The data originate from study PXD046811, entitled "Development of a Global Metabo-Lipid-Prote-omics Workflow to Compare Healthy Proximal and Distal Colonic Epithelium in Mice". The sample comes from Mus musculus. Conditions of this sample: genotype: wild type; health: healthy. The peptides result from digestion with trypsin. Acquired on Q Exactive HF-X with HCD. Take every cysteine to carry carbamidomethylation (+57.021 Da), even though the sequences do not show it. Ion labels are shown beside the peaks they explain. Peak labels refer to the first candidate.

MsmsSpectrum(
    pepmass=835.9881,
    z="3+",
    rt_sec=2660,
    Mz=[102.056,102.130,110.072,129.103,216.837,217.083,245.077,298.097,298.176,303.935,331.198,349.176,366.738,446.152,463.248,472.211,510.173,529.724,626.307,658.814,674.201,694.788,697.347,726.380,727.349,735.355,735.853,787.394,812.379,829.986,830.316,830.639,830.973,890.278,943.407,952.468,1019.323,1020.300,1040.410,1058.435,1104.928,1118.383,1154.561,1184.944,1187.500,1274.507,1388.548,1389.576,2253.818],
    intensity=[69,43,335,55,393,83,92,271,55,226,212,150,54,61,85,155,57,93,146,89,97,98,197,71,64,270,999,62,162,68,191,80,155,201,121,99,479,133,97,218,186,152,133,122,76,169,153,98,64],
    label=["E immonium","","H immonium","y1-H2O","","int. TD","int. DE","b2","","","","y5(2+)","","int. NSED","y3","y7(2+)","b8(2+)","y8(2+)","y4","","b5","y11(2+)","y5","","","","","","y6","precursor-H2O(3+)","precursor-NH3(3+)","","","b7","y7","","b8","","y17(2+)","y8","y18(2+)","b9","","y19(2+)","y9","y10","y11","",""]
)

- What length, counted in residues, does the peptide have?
  It has 20 residues.

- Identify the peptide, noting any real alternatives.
  HCECSTDEVNSEDMDAYCRK
Posterior probability: 99%

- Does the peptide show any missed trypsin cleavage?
  1 in total, after R19.

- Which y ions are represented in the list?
  y3, y4, y5, y6, y7, y8, y9, y10, y11, y17, y18 and y19.